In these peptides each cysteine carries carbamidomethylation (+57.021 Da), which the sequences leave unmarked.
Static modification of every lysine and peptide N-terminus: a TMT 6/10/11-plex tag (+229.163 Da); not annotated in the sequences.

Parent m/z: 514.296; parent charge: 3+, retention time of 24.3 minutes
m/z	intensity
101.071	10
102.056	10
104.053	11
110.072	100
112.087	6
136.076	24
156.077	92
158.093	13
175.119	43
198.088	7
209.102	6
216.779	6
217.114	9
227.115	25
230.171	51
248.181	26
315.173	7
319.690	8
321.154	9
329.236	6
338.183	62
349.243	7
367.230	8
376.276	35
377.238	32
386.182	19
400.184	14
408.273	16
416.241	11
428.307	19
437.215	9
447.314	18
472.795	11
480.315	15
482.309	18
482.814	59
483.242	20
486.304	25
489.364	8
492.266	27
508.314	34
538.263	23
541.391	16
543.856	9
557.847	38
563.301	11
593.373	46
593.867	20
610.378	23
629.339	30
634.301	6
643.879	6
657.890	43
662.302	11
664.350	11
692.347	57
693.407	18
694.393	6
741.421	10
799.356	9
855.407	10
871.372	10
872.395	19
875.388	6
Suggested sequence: VVLQQDPQQTR
Confidence: very likely, 90%
Calculated mass: 1539.8572 Da | Cleavages seen: 5 of 10 | Neutral mass: 1539.866 Da | Residues whose order the peaks leave open: Q4-D6, P7-T10
Assigned peaks:
m/z 175.119: y1
m/z 629.339: y5
m/z 315.173: y5++
m/z 329.236: b1
m/z 428.307: b2
m/z 541.391: b3
m/z 158.093: y1-NH3
m/z 101.071: imm. Q
m/z 112.087: imm. R-NH3
m/z 230.171: cleaved tag

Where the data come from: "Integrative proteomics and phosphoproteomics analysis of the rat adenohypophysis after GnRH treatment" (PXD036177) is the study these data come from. The biological material was derived from Rattus norvegicus. Recorded for this sample: material: adenohypophysis; multiplexed conditions: negative control and GnRH (gonadorelin) treated. Digestion enzyme: trypsin. Data were collected with HCD fragmentation on Q Exactive HF.